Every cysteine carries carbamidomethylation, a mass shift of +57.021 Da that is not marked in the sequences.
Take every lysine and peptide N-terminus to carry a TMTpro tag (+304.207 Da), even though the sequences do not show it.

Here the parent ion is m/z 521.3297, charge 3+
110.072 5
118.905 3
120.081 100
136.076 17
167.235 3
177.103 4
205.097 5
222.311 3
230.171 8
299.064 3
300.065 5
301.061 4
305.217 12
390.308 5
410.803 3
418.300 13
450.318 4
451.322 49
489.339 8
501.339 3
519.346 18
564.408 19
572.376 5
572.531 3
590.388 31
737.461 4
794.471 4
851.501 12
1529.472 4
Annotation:
mz,ion
120.08,F immonium
177.10,int FG-CO
205.10,int FG
305.22,tag ion
390.31,a1
418.30,b1
451.32,y1
501.34,b2-H2O
519.35,b2
564.41,y2
572.38,b3-H2O
590.39,b3
737.46,b4
794.47,b5
851.50,b6
Top candidate: LTAFGGFLK - 99%
Error: +9.4 ppm; Matched intensity: 80%; Cleavages seen: 8 of 8; Protein: Laminin subunit alpha-1 (Lama1, P19137); Protein's organism: Mus musculus; Neutral mass: 1560.967 Da; Residues the ladder does not order: none

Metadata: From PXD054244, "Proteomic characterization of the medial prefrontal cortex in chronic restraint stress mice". Species sampled: Mus musculus. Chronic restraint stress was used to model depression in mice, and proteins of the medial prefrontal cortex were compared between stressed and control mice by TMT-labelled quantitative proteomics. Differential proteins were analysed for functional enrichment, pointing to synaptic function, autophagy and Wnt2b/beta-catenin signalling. Experimental condition: material: medial prefrontal cortex. Digestion enzyme: trypsin. For these measurements the instrument was Orbitrap Fusion Lumos.